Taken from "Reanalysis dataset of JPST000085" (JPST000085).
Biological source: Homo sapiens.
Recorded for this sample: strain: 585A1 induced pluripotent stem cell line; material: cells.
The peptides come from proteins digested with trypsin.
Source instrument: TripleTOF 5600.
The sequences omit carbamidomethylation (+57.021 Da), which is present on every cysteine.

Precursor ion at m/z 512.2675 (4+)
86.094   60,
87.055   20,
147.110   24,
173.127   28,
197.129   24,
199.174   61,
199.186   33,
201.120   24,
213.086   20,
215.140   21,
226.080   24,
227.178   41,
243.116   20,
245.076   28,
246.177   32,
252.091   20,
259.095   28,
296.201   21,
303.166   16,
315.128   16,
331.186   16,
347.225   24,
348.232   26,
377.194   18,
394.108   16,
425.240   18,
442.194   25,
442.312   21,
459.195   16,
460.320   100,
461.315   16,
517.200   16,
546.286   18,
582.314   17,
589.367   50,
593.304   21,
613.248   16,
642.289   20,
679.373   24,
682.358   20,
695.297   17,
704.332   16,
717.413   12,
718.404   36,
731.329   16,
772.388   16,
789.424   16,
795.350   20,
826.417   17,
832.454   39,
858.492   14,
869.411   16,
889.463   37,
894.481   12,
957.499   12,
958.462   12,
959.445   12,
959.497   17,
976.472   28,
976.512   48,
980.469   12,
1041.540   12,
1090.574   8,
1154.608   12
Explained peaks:
m/z 147.110: y1 +K
m/z 246.177: y2 +V
m/z 347.225: y3 +T
m/z 460.320: y4 +L
m/z 589.367: y5 +E
m/z 718.404: y6 +E
m/z 832.454: y7 +N
m/z 889.463: y8 +G
m/z 976.512: y9 +S
m/z 227.178: b2 +LI
m/z 957.499: b9
m/z 442.312: y4-H2O
m/z 959.497: y9-NH3
m/z 958.462: y18-NH3^2
m/z 296.201: b3-H2O
m/z 869.411: b8-NH3
m/z 199.186: a2
m/z 86.094: Imm-L/I
m/z 87.055: Imm-N
Candidates, best first: {"LISLTDENALSGNEELTVK": "near certain"}
PTMs: none
Chemical formula: C87H148N22O34
Monoisotopic mass: 2045.0528 Da
Intensity explained: 42%
Protein: Endoplasmin (HSP90B1, P14625)
Residues: 117-135
Measured neutral mass: 2045.041 Da